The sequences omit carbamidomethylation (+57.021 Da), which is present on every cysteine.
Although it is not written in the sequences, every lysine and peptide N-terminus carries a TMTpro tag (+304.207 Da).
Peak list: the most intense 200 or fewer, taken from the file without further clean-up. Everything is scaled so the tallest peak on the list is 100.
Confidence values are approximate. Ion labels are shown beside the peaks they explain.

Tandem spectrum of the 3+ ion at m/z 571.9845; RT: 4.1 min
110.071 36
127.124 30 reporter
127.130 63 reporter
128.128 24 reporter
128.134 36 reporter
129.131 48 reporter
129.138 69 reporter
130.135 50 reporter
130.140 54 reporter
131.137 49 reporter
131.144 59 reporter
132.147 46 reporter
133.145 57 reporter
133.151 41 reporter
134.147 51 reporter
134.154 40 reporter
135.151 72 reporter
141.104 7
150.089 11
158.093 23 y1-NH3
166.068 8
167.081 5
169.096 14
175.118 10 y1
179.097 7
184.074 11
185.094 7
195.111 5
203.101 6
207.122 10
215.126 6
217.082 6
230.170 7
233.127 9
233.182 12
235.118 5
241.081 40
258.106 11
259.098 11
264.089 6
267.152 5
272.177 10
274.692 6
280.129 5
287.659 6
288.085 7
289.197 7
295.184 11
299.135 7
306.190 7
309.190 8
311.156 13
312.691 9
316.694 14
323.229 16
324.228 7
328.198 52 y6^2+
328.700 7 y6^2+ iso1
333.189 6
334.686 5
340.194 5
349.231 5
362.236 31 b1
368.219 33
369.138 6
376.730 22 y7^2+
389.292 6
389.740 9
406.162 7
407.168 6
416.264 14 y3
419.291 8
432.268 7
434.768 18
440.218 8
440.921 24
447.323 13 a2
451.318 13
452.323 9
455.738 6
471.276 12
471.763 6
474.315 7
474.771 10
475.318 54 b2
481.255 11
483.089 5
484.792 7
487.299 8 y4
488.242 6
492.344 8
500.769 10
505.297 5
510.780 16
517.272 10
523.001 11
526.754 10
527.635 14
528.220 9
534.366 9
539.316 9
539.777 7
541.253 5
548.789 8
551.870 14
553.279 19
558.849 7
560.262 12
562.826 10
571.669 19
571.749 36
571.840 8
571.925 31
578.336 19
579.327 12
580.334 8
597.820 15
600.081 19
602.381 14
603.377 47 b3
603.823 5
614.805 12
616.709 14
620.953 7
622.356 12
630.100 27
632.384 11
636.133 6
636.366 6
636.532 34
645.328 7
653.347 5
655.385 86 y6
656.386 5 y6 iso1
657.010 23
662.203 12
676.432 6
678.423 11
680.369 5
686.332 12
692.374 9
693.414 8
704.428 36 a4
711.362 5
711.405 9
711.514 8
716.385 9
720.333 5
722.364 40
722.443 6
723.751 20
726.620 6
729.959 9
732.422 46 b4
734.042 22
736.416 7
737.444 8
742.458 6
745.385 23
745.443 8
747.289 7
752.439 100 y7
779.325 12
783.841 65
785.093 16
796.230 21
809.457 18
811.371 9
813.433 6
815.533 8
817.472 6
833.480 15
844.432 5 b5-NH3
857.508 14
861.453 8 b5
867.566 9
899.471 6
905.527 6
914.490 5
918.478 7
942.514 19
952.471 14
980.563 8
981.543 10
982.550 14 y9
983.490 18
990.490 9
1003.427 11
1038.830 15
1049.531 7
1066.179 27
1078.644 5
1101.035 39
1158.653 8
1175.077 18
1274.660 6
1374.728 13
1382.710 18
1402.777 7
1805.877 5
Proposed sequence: GIQEETPPAAQLR
Conf.: high
Monoisotopic mass: 1712.9382 Da
Intensity explained: 42%
Species: Homo sapiens
Stretches of unproven order: P8-A9, Q11-L12

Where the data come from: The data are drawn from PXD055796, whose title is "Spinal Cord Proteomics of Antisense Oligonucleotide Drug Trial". The sample analysed here came from Homo sapiens. Conditions of this sample: run type: fraction series; material: spinal cord tissue; extract: high-pH reversed-phase peptide fraction; fraction: 49. Digested with trypsin. The instrument was Orbitrap Astral, and the fragmentation method was HCD.